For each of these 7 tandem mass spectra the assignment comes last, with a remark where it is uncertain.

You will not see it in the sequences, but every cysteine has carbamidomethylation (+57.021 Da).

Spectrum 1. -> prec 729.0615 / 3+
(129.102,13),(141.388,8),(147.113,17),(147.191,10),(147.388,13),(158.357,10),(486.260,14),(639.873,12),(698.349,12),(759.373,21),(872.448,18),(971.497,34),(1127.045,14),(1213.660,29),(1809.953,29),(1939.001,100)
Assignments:
129.102  y(1)-H2O
147.113  y(1)
486.260  y(8)^2
698.349  y(6)-H2O
759.373  b(8)
872.448  b(9)
971.497  y(8)
1213.660  b(12)
1809.953  b(17)
1939.001  b(18)
ID: RAASNASTLIIDVREPDEVK picked at isotope +1, probability 0.90
Protein's organism: Trichoplusia ni; Order taken from the database: R1-T8, I10-D12, V13-D17

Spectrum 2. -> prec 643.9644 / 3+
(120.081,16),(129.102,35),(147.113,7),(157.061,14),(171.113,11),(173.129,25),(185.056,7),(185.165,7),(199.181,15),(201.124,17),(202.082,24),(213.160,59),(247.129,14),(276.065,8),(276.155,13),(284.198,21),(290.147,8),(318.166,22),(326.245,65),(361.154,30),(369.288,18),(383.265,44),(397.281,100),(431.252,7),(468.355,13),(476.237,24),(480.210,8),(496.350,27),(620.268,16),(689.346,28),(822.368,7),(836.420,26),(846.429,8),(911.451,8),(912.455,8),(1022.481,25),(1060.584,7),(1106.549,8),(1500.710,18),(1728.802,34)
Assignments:
120.081  imm F
129.102  y(1)-H2O
147.113  y(1)
185.056  b(2)-NH3
202.082  b(2)
276.155  y(2)
476.237  y(4)
689.346  y(6)
836.420  y(7)
1022.481  y(9)
1500.710  y(13)
1728.802  y(15)
ID: SNPMHNLNN(+0.98)AFNVAEEK, probability 0.85 / SNPMHNLN(+0.98)NAFNVAEEK, probability 0.05 / SNPMHN(+0.98)LNNAFNVAEEK, probability 0.05
Order taken from the database: S1-N2, P3-M4, H5-N8, N9-A10, N12-V13, A14-E15

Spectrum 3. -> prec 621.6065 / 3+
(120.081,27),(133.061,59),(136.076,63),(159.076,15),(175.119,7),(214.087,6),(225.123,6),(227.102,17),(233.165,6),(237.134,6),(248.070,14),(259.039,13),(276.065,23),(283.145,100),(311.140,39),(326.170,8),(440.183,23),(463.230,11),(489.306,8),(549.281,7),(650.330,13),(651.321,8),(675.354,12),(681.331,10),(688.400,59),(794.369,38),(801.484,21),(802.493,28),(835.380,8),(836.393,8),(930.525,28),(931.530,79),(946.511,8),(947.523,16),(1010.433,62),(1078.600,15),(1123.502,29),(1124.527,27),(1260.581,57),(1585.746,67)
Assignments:
175.119  y(1)
248.070  a(2)
276.065  b(2)
326.170  PEV internal
463.230  PEVH internal
549.281  y(4)
650.330  y(5)
1010.433  y(8)
1260.581  y(10)
1585.746  y(13)
ID: DCPEVHIDNMTTSWR picked at isotope +2, probability 0.99
Order taken from the database: D1-C2, P3-V5, H6-I7, D8-M10, T12-W14

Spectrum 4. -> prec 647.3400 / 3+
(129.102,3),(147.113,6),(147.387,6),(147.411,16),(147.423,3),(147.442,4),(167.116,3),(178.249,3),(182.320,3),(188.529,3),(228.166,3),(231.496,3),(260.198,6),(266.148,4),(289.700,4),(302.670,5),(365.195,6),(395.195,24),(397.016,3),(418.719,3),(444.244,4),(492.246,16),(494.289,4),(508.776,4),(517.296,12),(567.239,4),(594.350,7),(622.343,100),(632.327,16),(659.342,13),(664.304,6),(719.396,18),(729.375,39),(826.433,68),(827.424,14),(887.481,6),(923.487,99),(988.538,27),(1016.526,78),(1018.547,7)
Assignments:
129.102  y(1)-H2O
147.113  y(1)
260.198  y(2)
302.670  b(5)-H2O^2
365.195  y(7)^2
395.195  PPAE internal
444.244  b(8)^2
492.246  PPAEP internal
494.289  b(4)
508.776  b(9)^2
517.296  y(5)
567.239  PPN(+0.98)GAE internal
594.350  a(5)
622.343  b(5)
632.327  y(6)
659.342  y(13)^2
719.396  b(6)
729.375  y(7)
826.433  y(8)
887.481  b(8)
923.487  y(9)
988.538  a(9)
1016.526  b(9)
ID: RLHSQPPAEPPPN(+0.98)GAEIK picked at isotope +1, probability 0.85
Protein's organism: Trichoplusia ni; Order taken from the database: R1-S4, P7-A8, G14-E16

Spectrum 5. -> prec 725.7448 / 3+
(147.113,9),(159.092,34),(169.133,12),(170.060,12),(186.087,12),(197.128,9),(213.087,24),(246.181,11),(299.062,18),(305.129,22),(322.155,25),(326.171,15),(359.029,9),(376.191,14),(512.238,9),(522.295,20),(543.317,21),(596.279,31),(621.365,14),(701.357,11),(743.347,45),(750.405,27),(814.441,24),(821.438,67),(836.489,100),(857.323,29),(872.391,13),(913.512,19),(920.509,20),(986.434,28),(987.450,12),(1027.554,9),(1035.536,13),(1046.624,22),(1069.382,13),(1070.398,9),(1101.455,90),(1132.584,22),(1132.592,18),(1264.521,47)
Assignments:
147.113  y(1)
543.317  y(5)
701.357  b(6)
814.441  b(7)
836.489  y(8)
913.512  b(8)
1027.554  b(9)
1046.624  y(10)
ID: RQLSESIVNTPLPPVPALDK picked at isotope +1, probability 0.90
Order taken from the database: R1-S6, P11-L12, P13-V15, P16-D19

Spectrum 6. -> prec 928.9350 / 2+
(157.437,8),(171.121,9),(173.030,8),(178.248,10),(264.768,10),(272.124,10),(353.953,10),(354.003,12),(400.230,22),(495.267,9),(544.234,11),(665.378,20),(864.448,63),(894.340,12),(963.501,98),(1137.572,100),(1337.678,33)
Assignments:
272.124  b(3)
400.230  y(3)
665.378  y(6)
963.501  y(9)
1137.572  y(11)
1337.678  y(13)
ID: AAESCSISSPNSPPAPQR picked at isotope +1, probability 0.90
Order taken from the database: A1-E3, S4-C5, S6-I7, P10-S12, P13-A15, P16-R18

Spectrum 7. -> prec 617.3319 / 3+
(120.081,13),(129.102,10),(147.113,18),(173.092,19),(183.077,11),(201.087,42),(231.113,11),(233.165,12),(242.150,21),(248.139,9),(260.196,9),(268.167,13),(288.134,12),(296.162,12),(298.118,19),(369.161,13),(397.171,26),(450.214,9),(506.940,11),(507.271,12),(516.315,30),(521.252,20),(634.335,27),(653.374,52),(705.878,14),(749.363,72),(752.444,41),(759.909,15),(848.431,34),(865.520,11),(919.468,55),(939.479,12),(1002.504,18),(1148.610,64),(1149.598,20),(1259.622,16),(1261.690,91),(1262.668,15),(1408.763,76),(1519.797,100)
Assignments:
120.081  imm F
129.102  y(1)-H2O
147.113  y(1)
173.092  a(2)
183.077  b(2)-H2O
201.087  b(2)
242.150  IQ internal
260.196  y(2)
296.162  b(3)-H2O
397.171  LN(-17.03)GE internal
516.315  y(5)
653.374  y(6)
752.444  y(7)
759.909  y(14)-H2O^2
865.520  y(8)
1148.610  y(11)
1261.690  y(12)
1408.763  y(13)
1519.797  y(14)-NH3
ID: EAIQFLN(-17.03)GEIVHGQAIK, probability 0.70

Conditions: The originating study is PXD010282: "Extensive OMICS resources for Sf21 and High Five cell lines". The study covers Spodoptera frugiperda and Trichoplusia ni. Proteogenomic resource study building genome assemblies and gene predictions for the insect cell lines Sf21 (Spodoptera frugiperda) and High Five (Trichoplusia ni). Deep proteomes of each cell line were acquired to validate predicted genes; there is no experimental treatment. The digestion used trypsin. Note that fragments of known charge are reported as if singly charged.